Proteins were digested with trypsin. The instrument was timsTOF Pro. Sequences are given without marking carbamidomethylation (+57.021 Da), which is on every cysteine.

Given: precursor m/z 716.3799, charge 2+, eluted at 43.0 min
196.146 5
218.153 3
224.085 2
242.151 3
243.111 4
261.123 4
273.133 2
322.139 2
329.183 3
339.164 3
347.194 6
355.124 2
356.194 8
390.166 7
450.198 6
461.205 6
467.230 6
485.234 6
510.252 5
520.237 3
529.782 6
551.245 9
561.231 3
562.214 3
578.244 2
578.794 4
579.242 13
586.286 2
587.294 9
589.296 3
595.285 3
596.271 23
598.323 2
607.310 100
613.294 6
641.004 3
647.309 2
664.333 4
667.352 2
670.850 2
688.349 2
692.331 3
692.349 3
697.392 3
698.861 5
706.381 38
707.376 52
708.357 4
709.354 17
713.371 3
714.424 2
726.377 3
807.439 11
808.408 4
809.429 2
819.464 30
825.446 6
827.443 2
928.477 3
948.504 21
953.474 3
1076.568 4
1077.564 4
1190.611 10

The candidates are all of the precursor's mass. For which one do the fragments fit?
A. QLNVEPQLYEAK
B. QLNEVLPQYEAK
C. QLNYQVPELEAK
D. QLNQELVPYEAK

QLNQELVPYEAK, labeled D. Ion matches (b and y): 8 for A, 9 for B, 7 for C and 14 for D.

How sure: 0.99
Ion assignments: y(5) 607.310, prec-H2O²⁺ 707.376, y(6) 706.381, y(7) 819.464, b(5)-NH3 596.271, y(8) 948.504, b(6)-NH3 709.354, b(7)-H2O 807.439, y(10) 1190.611, y(10)-NH3²⁺ 587.294, b(3) 356.194, int PYE 390.166, b(7) 825.446, int LNQE 485.234, b(4)-NH3 467.230, y(9)-H2O²⁺ 529.782, int PYEA 461.205, b(5) 613.294, y(3) 347.194, y(4) 510.252, y(9) isotope 1077.564, int NQ 243.111, y(9) 1076.568, int PY 261.123, b(3)-NH3 339.164, b(5)-H2O 595.285, y(5)-H2O 589.296, y(3)-H2O 329.183, y(2) 218.153, b(6) 726.377, b(2) 242.151